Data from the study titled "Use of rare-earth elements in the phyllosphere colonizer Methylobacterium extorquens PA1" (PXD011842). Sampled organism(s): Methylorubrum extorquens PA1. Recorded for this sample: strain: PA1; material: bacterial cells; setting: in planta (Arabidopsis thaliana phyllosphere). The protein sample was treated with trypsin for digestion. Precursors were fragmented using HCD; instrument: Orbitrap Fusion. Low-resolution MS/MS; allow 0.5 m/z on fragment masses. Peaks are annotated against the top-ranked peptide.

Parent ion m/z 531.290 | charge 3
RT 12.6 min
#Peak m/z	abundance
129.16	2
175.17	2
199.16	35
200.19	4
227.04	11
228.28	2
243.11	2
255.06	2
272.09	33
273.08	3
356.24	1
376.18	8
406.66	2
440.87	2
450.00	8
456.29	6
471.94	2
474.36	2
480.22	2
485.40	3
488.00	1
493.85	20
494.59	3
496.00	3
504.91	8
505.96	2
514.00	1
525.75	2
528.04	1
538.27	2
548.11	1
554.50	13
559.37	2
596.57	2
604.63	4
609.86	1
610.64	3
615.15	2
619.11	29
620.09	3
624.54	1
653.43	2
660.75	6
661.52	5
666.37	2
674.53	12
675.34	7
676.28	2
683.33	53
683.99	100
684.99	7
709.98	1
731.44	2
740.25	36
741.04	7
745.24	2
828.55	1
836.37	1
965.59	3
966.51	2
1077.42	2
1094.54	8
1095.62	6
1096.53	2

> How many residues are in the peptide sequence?
The peptide is 13 residues long.

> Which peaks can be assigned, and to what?
a2 at 199.16, b2 at 227.04, y2-NH3 at 255.06, y2 at 272.09, y6++ at 376.18, b4 at 485.40, y12+++ at 493.85, y8++ at 504.91, y9++ at 554.50, b10++ at 596.57, y10++ at 619.11, b11++ at 660.75, y11-H2O++ at 674.53, y11++ at 683.33, y12++ at 740.25

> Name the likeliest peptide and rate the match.
IIEEVKEGRHEPR, 99%

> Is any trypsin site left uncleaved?
2, namely after K6 and R9.

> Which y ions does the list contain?
y2, y6, y8, y9, y10, y11 and y12.

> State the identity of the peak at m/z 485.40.
The signal at m/z 485.40 is annotated b4: the first 4 residues (IIEE), charge 1+.

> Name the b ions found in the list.
b2, b4, b10 and b11.